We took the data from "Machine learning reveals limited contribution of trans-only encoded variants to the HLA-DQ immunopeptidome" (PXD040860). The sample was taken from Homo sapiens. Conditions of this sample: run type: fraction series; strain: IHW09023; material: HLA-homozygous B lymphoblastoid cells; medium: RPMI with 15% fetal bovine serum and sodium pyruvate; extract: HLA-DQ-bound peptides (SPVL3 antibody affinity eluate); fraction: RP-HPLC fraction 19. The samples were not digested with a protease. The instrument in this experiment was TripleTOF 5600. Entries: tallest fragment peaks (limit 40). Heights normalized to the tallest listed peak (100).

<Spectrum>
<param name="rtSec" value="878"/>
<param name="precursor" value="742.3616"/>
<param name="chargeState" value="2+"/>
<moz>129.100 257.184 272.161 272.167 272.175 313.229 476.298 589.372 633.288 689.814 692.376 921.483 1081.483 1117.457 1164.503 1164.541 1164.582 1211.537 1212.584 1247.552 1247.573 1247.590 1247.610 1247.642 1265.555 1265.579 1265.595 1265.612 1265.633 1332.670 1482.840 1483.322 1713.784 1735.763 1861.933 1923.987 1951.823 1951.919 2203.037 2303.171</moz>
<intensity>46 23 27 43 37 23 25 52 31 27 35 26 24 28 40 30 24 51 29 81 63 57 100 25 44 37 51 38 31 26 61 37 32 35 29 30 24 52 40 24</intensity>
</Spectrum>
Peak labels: 313.229 b3+ +LAK; 476.298 b4+ +Y; 589.372 b5+ +I; 692.376 b6+ +C; 921.483 b8+ +DN; 1164.541 b10+ +QD; 1265.579 b11+ +T; 633.288 b11++; 689.814 b12++ +I; 1247.573 b11-H2O+
Call: LAKYICDNQDTIS - almost certain, 99%
PTMs: none
Molecular formula: C63H102N16O23S
Precursor mass error: +4.2 ppm
Share of listed intensity explained: 23%
Cleavages seen: 8 of 12
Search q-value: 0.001
Protein's organism: Bos taurus
Stretches of unproven order: L1-K3, D7-N8, Q9-D10